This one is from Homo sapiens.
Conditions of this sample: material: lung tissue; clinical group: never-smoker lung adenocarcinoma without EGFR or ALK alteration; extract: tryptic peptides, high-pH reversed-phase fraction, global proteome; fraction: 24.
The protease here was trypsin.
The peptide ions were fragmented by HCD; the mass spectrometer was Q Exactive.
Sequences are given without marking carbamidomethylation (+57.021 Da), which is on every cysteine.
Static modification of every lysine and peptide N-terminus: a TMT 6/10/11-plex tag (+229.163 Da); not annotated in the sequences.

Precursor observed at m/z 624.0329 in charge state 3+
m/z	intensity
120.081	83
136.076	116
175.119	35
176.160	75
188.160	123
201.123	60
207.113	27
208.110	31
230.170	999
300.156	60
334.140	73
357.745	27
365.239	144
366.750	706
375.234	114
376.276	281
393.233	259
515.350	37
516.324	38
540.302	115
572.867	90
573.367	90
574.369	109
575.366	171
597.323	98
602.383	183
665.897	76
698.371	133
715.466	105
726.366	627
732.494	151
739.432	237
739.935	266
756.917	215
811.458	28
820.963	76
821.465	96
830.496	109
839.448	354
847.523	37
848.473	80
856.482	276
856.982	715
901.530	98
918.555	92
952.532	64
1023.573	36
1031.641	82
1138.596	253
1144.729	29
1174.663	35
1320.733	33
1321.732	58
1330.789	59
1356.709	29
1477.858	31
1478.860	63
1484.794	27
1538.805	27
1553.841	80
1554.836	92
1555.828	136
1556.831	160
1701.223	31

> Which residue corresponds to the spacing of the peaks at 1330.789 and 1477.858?
Difference 147.069, in line with phenylalanine (F) (residue mass 147.068).

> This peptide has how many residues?
Its length is 12 residues.

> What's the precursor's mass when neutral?
It comes to 1869.077 Da, via (m/z − 1.00728) × 3.

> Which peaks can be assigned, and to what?
376.276 = y_1+, 732.494 = y_4+, 366.750 = y_4++, 847.523 = y_5+, 918.555 = y_6+, 1031.641 = y_7+, 516.324 = y_7++, 1144.729 = y_8+, 572.867 = y_8++, 1330.789 = y_10+, 665.897 = y_10++, 1477.858 = y_11+, 739.432 = y_11++, 393.233 = b_1+, 540.302 = b_2+, 597.323 = b_3+, 726.366 = b_4+, 839.448 = b_5+, 952.532 = b_6+, 1023.573 = b_7+, 1138.596 = b_8+, 515.350 = y_2-NH3+, 602.383 = y_3-NH3+, 715.466 = y_4-NH3+, 357.745 = y_4-H2O++, 830.496 = y_5-NH3+, 901.530 = y_6-NH3+, 365.239 = a_1+, 698.371 = a_4+, 811.458 = a_5+, 201.123 = internal LS, 300.156 = internal GEL, 334.140 = internal FGE, 120.081 = Imm-F, 136.076 = Imm-Y, 230.170 = whole tag, 573.367 = y_8++ 13C, 739.935 = y_11++ 13C

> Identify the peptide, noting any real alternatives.
1. YFGELLADLSRK (99%)

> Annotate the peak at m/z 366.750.
What appears at m/z 366.750 is y_4++, namely the last 4 residues (LSRK), charge 2+.

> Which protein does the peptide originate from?
Protein POF1B (POF1B, Q8WVV4), residues 256 to 267.